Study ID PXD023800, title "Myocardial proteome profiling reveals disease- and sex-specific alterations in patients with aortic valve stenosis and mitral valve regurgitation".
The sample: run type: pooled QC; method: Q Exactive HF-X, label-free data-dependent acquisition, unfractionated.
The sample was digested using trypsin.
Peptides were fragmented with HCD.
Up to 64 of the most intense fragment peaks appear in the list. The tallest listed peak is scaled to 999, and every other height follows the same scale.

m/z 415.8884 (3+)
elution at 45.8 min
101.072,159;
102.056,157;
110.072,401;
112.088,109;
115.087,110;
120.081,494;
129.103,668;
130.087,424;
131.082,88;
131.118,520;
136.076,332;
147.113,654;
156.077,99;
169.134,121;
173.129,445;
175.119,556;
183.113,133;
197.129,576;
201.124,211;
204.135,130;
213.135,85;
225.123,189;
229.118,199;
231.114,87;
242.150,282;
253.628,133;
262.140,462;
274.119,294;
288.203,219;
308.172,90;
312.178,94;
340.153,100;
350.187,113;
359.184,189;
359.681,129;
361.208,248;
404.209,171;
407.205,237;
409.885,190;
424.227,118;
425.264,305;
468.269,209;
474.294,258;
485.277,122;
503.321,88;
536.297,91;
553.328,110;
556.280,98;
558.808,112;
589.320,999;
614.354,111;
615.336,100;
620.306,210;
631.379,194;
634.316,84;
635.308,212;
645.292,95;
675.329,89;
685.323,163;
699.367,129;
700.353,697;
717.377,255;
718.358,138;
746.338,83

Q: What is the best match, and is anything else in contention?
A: EFRPYQHLR 99%

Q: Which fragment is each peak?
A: y1 at 175.12, immonium F at 120.08, immonium H at 110.07, immonium Y at 136.08, y3 at 425.26, y2 at 288.20, precursor-H2O+++ at 409.89, immonium Q at 101.07, a1 at 102.06, y5-NH3 at 699.37, y7++ at 485.28, y5-NH3++ at 350.19, y8++ at 558.81, y4 at 553.33, immonium R-NH3 at 112.09, y4-NH3 at 536.30, b5-H2O at 675.33, y3++ at 213.14

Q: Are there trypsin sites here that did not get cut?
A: None present.

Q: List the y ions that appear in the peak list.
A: y1, y2, y3, y4, y7 and y8.

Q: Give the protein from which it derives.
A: Cytochrome c oxidase subunit 6A2, mitochondrial (COX6A2, Q02221), residues 58 to 66.

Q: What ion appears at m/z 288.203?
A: The ion y2 accounts for m/z 288.203: the last 2 residues (LR), charge 1+.